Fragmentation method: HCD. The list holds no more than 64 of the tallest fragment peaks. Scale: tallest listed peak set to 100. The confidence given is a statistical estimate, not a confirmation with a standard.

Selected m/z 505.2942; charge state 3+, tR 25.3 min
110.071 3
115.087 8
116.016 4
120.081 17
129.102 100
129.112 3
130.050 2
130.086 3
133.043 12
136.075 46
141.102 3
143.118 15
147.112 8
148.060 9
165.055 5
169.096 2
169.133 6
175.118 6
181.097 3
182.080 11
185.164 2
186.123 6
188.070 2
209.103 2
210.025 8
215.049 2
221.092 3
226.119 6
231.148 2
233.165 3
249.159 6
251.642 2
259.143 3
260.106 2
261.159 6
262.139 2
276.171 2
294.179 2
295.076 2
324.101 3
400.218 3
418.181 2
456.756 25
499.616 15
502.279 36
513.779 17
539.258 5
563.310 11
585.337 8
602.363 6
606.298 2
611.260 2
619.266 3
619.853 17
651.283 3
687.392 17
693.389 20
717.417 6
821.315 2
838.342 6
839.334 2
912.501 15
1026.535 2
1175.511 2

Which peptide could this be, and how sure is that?
KFLVNPQGKPVMR [firm, 99%]

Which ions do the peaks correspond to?
502.279 y4+, 456.756 y8++, 693.389 y12++, 513.779 y9++, 687.392 y6+, 120.081 immonium F, 619.853 y11++, 499.616 p-NH3+++, 912.501 y8+, 563.310 y10++, 585.337 b5-NH3+, 226.119 PQ internal, 602.363 b5+, 175.118 y1+, 261.159 FL internal, 186.123 b3-H2O++, 233.165 FL-CO internal, 129.112 immonium R, 259.143 b2-NH3+, 251.642 y4++, 276.171 b2+

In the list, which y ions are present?
y1, y4, y6, y8, y9, y10, y11 and y12.

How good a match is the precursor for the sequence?
Theory gives m/z 505.2939; the error is then +0.6 ppm.

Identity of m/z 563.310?
m/z 563.310 represents y10++, namely the last 10 residues (VNPQGKPVMR), charge 2+.

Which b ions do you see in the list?
b2 and b5.